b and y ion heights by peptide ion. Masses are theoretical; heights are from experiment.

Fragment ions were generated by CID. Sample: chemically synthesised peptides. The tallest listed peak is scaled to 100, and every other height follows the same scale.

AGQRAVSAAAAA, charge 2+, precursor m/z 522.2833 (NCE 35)
161.092 | 2 y2
232.129 | 3 y3
257.124 | 1 b3
292.169 | 1 b6(2+)
303.166 | 2 y4
335.685 | 1 b7(2+)
371.204 | 1 b8(2+)
374.203 | 1 y5
394.225 | 1 y9(2+)
406.722 | 10 b9(2+)
413.226 | 3 b4
442.241 | 53 b10(2+)
458.254 | 1 y10(2+)
461.235 | 6 y6
477.759 | 100 b11(2+)
484.263 | 2 b5
486.765 | 4 y11(2+)
560.304 | 1 y7
583.331 | 8 b6
631.341 | 1 y8
670.363 | 3 b7
741.400 | 5 b8
787.442 | 1 y9
812.437 | 11 b9
883.474 | 13 b10
915.501 | 1 y10
954.512 | 1 b11
972.522 | 1 y11

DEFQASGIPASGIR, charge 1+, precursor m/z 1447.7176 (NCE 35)
432.257 | 1 y4
503.294 | 1 y5
520.204 | 1 b4
591.241 | 1 b5
600.346 | 5 y6
678.273 | 1 b6
713.430 | 1 y7
735.294 | 1 b7
770.452 | 4 y8
848.378 | 2 b8
857.484 | 3 y9
928.521 | 4 y10
945.431 | 1 b9
1016.468 | 1 b10
1056.580 | 2 y11
1103.500 | 1 b11
1160.522 | 1 b12
1203.648 | 42 y12
1273.606 | 1 b13
1332.691 | 100 y13

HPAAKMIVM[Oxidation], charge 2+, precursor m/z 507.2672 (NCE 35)
166.053 | 9 y1
189.100 | 1 b4(2+)
235.119 | 32 b2
253.148 | 1 b5(2+)
265.122 | 6 y2
306.156 | 1 b3
318.668 | 1 b6(2+)
375.210 | 2 b7(2+)
377.193 | 3 b4
378.206 | 2 y3
390.211 | 1 y7(2+)
424.744 | 12 b8(2+)
438.738 | 100 y8(2+)
636.329 | 1 b6
637.341 | 2 y5
708.378 | 7 y6
749.413 | 4 b7
779.415 | 31 y7
848.481 | 8 b8
876.468 | 18 y8

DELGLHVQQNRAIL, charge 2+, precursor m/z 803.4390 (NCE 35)
245.077 | 1 b2
245.186 | 1 y2
316.223 | 1 y3
358.161 | 1 b3
415.182 | 4 b4
446.730 | 1 b8(2+)
471.280 | 1 y8(2+)
472.324 | 2 y4
528.266 | 2 b5
539.809 | 12 y9(2+)
567.781 | 1 b10(2+)
586.367 | 6 y5
596.352 | 2 y10(2+)
624.862 | 10 y11(2+)
645.831 | 17 b11(2+)
665.325 | 15 b6
681.350 | 66 b12(2+)
681.404 | 66 y12(2+)
714.426 | 8 y6
737.892 | 100 b13(2+)
745.926 | 21 y13(2+)
764.394 | 19 b7
842.484 | 26 y7
892.452 | 7 b8
941.553 | 23 y8
1020.511 | 4 b9
1078.612 | 21 y9
1134.554 | 3 b10
1191.696 | 1 y10
1248.717 | 5 y11
1290.655 | 1 b11
1361.692 | 1 b12
1361.801 | 1 y12
1474.776 | 1 b13

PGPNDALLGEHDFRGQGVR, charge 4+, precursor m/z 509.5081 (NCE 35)
155.081 | 1 b2
166.108 | 1 y3(2+)
175.119 | 1 y1
230.137 | 1 y4(2+)
252.134 | 1 b3
258.648 | 1 y5(2+)
274.187 | 1 y2
312.167 | 1 y8(3+)
331.209 | 1 y3
336.699 | 1 y6(2+)
357.853 | 15 y9(3+)
366.177 | 2 b4
410.233 | 100 y7(2+)
419.874 | 15 y11(3+)
457.569 | 27 y12(3+)
459.267 | 2 y4
467.746 | 7 y8(2+)
481.204 | 16 b5
516.289 | 2 y5
518.943 | 8 y14(3+)
526.255 | 1 b15(3+)
536.276 | 13 y9(2+)
551.270 | 3 b11(2+)
552.241 | 14 b6
557.285 | 4 y15(3+)
587.948 | 1 b17(3+)
595.299 | 5 y16(3+)
600.797 | 9 y10(2+)
608.783 | 51 b12(2+)
629.308 | 95 y11(2+)
665.325 | 21 b7
672.390 | 1 y6
682.318 | 1 b13(2+)
685.850 | 49 y12(2+)
742.392 | 11 y13(2+)
760.368 | 1 b14(2+)
778.409 | 8 b8
819.458 | 2 y7
835.424 | 6 y15(2+)
835.431 | 6 b9
852.908 | 1 b16(2+)
881.419 | 1 b17(2+)
892.445 | 4 y16(2+)
934.485 | 1 y8
964.473 | 1 b10
969.482 | 1 y18(2+)
1071.544 | 1 y9
1101.532 | 1 b11

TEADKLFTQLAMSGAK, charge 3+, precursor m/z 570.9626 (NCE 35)
181.605 | 1 y4(2+)
218.150 | 1 y2
231.098 | 12 b2
247.126 | 1 y5(2+)
273.132 | 1 b5(2+)
275.171 | 1 y3
282.644 | 1 y6(2+)
302.135 | 2 b3
339.186 | 1 y7(2+)
362.203 | 4 y4
403.208 | 3 b7(2+)
403.215 | 3 y8(2+)
417.162 | 2 b4
453.732 | 5 b8(2+)
453.739 | 5 y9(2+)
493.244 | 13 y5
517.761 | 12 b9(2+)
527.273 | 4 y10(2+)
545.257 | 1 b5
564.281 | 20 y6
609.822 | 4 b11(2+)
647.863 | 1 y12(2+)
658.341 | 2 b6
675.342 | 3 b12(2+)
677.365 | 13 y7
705.376 | 9 y13(2+)
718.858 | 3 b13(2+)
740.895 | 100 y14(2+)
747.369 | 1 b14(2+)
782.887 | 1 b15(2+)
805.409 | 10 b7
805.416 | 10 y15(2+)
805.424 | 10 y8
906.457 | 4 b8
906.471 | 4 y9
1034.515 | 2 b9
1053.540 | 1 y10
1147.599 | 1 b10
1166.624 | 1 y11
1218.636 | 1 b11

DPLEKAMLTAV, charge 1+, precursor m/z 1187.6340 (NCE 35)
403.255 | 1 y4
455.214 | 5 b4
534.296 | 1 y5
583.309 | 3 b5
605.333 | 1 y6
654.346 | 8 b6
733.428 | 3 y7
785.386 | 12 b7
862.470 | 5 y8
898.470 | 44 b8
975.554 | 2 y9
999.518 | 42 b9
1070.555 | 100 b10
1072.607 | 48 y10

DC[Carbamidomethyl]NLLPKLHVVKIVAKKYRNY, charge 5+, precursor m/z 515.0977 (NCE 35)
182.081 | 2 y1
276.065 | 9 b2
296.124 | 1 y2
308.148 | 1 y4(2+)
314.843 | 1 y7(3+)
372.195 | 10 y5(2+)
385.561 | 6 y9(3+)
390.108 | 4 b3
421.215 | 2 b7(2+)
428.259 | 4 y10(3+)
430.573 | 2 b11(3+)
436.243 | 2 y6(2+)
452.225 | 2 y3
461.282 | 7 y11(3+)
471.761 | 4 y7(2+)
473.271 | 3 b12(3+)
494.305 | 22 y12(3+)
503.192 | 18 b4
510.966 | 1 b13(3+)
521.296 | 2 y8(2+)
539.991 | 3 y13(3+)
546.287 | 14 b9(2+)
577.686 | 12 y14(3+)
577.838 | 12 y9(2+)
595.821 | 4 b10(2+)
610.366 | 19 b16(3+)
615.289 | 43 y4
616.276 | 9 b5
620.384 | 10 y15(3+)
641.885 | 17 y10(2+)
645.355 | 2 b11(2+)
652.735 | 100 y16(3+)
653.064 | 100 b17(3+)
690.430 | 29 y17(3+)
691.419 | 17 y11(2+)
707.419 | 1 b18(3+)
709.403 | 2 b12(2+)
713.329 | 1 b6
728.124 | 3 y18(3+)
740.954 | 4 y12(2+)
743.383 | 5 y5
759.452 | 1 b19(3+)
765.945 | 1 b13(2+)
766.139 | 1 y19(3+)
797.467 | 1 b20(3+)
809.483 | 4 y13(2+)
815.479 | 1 b14(2+)
819.482 | 1 y20(3+)
841.424 | 1 b7
866.025 | 5 y14(2+)
871.478 | 1 y6
930.073 | 1 y15(2+)
942.516 | 1 y7
954.508 | 1 b8
978.599 | 1 y16(2+)
979.093 | 1 b17(2+)
1041.584 | 1 y8
1091.567 | 1 b9
1091.683 | 1 y18(2+)
1154.668 | 1 y9
1282.763 | 1 y10
1289.703 | 1 b11

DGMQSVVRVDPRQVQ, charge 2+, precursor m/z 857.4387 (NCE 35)
246.145 | 1 y2
304.096 | 1 b3
374.203 | 1 y3
421.230 | 1 y7(2+)
432.155 | 1 b4
437.216 | 1 b8(2+)
499.281 | 1 y8(2+)
519.187 | 1 b5
530.305 | 1 y4
544.264 | 1 b10(2+)
598.349 | 1 y10(2+)
618.255 | 1 b6
627.357 | 99 y5
641.865 | 1 y11(2+)
670.841 | 1 b12(2+)
705.894 | 1 y12(2+)
717.324 | 1 b7
734.870 | 1 b13(2+)
742.384 | 1 y6
784.404 | 3 b14(2+)
799.925 | 15 y14(2+)
841.453 | 1 y7
873.425 | 1 b8
972.493 | 8 b9
997.554 | 1 y8
1087.520 | 100 b10
1096.622 | 1 y9
1195.691 | 1 y10
1282.723 | 1 y11
1340.674 | 1 b12
1468.733 | 1 b13
1567.801 | 1 b14

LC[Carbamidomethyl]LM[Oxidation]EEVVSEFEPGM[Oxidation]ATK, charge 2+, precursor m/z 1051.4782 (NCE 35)
319.198 | 2 y3
387.206 | 3 b3
466.233 | 2 y4
523.254 | 5 y5
534.241 | 3 b4
556.750 | 30 y10(2+)
606.284 | 1 y11(2+)
620.307 | 100 y6
655.818 | 1 y12(2+)
663.284 | 3 b5
749.350 | 28 y7
784.861 | 2 y14(2+)
792.327 | 9 b6
858.379 | 1 y15(2+)
891.395 | 21 b7
896.418 | 32 y8
990.463 | 32 b8
994.936 | 3 y17(2+)
1025.461 | 18 y9
1077.495 | 4 b9
1112.493 | 58 y10
1206.538 | 7 b10
1211.561 | 30 y11
1310.630 | 5 y12
1353.606 | 12 b11
1439.672 | 4 y13
1482.649 | 40 b12
1568.715 | 2 y14
1579.702 | 1 b13
1715.750 | 2 y15
1783.759 | 1 b15
1955.844 | 1 b17

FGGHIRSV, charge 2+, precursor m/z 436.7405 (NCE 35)
200.092 | 1 b4(2+)
205.097 | 12 b2
205.118 | 12 y2
256.634 | 10 b5(2+)
262.119 | 6 b3
306.185 | 61 y5(2+)
334.685 | 95 b6(2+)
334.696 | 95 y6(2+)
361.219 | 51 y3
363.206 | 100 y7(2+)
378.201 | 24 b7(2+)
399.178 | 27 b4
474.303 | 77 y4
512.262 | 19 b5
611.362 | 13 y5
668.363 | 25 b6
668.384 | 25 y6
725.405 | 17 y7
755.395 | 6 b7

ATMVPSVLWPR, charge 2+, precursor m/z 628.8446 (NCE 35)
272.172 | 9 y2
304.133 | 10 b3
379.221 | 1 y6(2+)
403.201 | 33 b4
427.748 | 10 y7(2+)
458.251 | 18 y3
477.282 | 4 y8(2+)
500.254 | 1 b5
542.802 | 9 y9(2+)
571.335 | 5 y4
587.286 | 2 b6
670.404 | 1 y5
686.354 | 2 b7
757.436 | 1 y6
799.438 | 9 b8
854.488 | 100 y7
953.557 | 4 y8
985.518 | 7 b9
1082.570 | 1 b10
1084.597 | 2 y9

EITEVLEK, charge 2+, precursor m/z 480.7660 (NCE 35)
147.113 | 18 y1
243.134 | 21 b2
276.155 | 43 y2
309.179 | 2 y5(2+)
344.182 | 16 b3
359.703 | 48 y6(2+)
389.239 | 100 y3
416.245 | 14 y7(2+)
488.308 | 72 y4
572.293 | 7 b5
617.350 | 29 y5
685.377 | 22 b6
718.398 | 87 y6
814.419 | 25 b7
831.482 | 8 y7

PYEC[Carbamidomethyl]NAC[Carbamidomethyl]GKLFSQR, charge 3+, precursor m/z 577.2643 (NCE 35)
175.119 | 1 y1
261.123 | 10 b2
269.143 | 1 y4(2+)
303.178 | 1 y2
325.685 | 1 y5(2+)
389.732 | 1 y6(2+)
390.166 | 13 b3
390.210 | 13 y3
418.243 | 3 y7(2+)
498.258 | 4 y8(2+)
533.777 | 4 y9(2+)
537.278 | 21 y4
550.197 | 7 b4
590.798 | 5 y10(2+)
597.258 | 3 b10(2+)
650.362 | 17 y5
664.240 | 2 b5
670.792 | 31 b11(2+)
670.814 | 31 y11(2+)
714.308 | 1 b12(2+)
735.277 | 100 b6
735.335 | 100 y12(2+)
778.337 | 2 b13(2+)
778.457 | 2 y6
816.867 | 57 y13(2+)
835.478 | 4 y7
895.307 | 3 b7
952.329 | 1 b8
995.509 | 2 y8
1066.546 | 1 y9
1080.424 | 2 b9
1180.589 | 1 y10
1340.576 | 1 b11
1340.620 | 1 y11